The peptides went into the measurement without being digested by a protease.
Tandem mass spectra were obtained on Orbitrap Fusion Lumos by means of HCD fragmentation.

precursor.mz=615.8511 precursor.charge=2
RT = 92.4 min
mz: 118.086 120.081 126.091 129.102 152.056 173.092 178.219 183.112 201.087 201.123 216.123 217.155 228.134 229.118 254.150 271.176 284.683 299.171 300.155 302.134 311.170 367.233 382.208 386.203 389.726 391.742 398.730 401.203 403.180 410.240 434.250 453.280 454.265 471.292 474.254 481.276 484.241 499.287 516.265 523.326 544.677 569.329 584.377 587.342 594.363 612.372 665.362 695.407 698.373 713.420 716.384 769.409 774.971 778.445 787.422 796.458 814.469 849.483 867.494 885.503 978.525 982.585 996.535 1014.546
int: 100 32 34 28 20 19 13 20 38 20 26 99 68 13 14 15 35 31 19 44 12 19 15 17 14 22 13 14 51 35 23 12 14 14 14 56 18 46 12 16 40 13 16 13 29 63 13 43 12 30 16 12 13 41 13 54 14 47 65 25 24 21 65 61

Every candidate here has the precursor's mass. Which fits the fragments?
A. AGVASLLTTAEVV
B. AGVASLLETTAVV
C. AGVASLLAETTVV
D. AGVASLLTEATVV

Best fit: A
Ion matches (b and y): 11 for A, 8 for B, 8 for C and 9 for D.

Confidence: confident, 99%
Fragment ions: 118.09 [y1], 173.09 [internal-TA], 183.11 [internal-SL-H2O], 201.09 [internal-AE], 201.12 [internal-SL], 217.16 [y2], 228.13 [b3], 229.12 [internal-EV], 271.18 [a4], 299.17 [b4], 300.16 [internal-AEV], 302.13 [internal-TAE], 386.20 [b5], 401.20 [internal-TAEV], 403.18 [internal-TTAE], 471.29 [a6], 481.28 [b6-H2O], 499.29 [b6], 584.38 [a7], 594.36 [b7-H2O], 612.37 [b7], 695.41 [b8-H2O], 713.42 [b8], 796.46 [b9-H2O], 814.47 [b9], 867.49 [b10-H2O], 885.50 [b10], 996.54 [b11-H2O], 1014.55 [b11]